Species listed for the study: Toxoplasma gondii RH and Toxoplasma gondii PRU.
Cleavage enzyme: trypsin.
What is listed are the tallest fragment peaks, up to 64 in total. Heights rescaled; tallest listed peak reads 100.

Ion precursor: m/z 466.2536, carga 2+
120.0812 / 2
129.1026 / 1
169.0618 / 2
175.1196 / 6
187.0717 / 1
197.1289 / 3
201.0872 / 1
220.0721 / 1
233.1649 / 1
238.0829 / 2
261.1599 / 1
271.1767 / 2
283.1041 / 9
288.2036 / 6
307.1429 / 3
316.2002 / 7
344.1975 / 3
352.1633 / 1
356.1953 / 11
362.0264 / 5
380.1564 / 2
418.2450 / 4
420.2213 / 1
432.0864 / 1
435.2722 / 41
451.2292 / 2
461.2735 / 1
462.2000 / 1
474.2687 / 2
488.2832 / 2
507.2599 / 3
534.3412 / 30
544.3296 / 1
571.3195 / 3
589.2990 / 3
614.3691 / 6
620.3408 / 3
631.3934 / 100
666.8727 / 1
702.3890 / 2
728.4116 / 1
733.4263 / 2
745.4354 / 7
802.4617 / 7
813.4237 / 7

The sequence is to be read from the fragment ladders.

The precursor appears at m/z 466.2536 with charge 2+; its neutral mass is 930.493 Da.

y ions, from the C-terminus, starting at water plus a proton (19.018):
y1 175.1196: +156.1018 = R
y2 288.2036: +113.0840 = L/I
y3 435.2722: +147.0686 = F
y4 534.3412: +99.0690 = V
y5 631.3934: +97.0522 = P
y6 745.4354: +114.0420 = N
y7 802.4617: +57.0263 = G
From the last y ion up to MH+: 129.04 = E

So the match is EGNPVFLR, and its mass works out to 930.492 Da. The mass differences alone cannot distinguish L from I.

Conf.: very strong, 99%
Fragment annotation:
631.3934 → y5
435.2722 → y3
534.3412 → y4
283.1041 → b3-H2O
802.4617 → y7
745.4354 → y6
316.2002 → y5++
614.3691 → y5-NH3
288.2036 → y2
175.1196 → y1
418.2450 → y3-NH3
344.1975 → PVF internal
197.1289 → PV internal
380.1564 → b4-H2O
120.0812 → imm. F
271.1767 → y2-NH3
169.0618 → b2-H2O
233.1649 → FL-CO internal
728.4116 → y6-NH3
187.0717 → b2
261.1599 → FL internal